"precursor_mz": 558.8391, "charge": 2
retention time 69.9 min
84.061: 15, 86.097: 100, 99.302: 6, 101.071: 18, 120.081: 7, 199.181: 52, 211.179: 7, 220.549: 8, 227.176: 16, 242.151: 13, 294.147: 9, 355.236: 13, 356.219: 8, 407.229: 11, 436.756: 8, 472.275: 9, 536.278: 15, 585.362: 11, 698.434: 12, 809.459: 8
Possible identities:
* ILQLIELM(+15.99)K (50%)
* LLQLIELM(+15.99)K (50%)
Leucine and isoleucine cannot be told apart here.
Measured neutral mass: 1115.664 Da
Fragment ions (first sequence): {"imm L/I": 86.097, "imm Q": 101.071, "a2": 199.181, "b2": 227.176, "int. LQ": 242.151, "y2": 294.147, "b3": 355.236, "int. LIE": 356.219, "y3": 407.229, "y7-H2O(2+)": 436.756, "y4-CH4SO": 472.275, "y4": 536.278, "y5-CH4SO": 585.362}

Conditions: Organism of origin: Streptococcus pneumoniae TIGR4. Proteins were cut into peptides with trypsin. Acquisition was done on Q Exactive HF.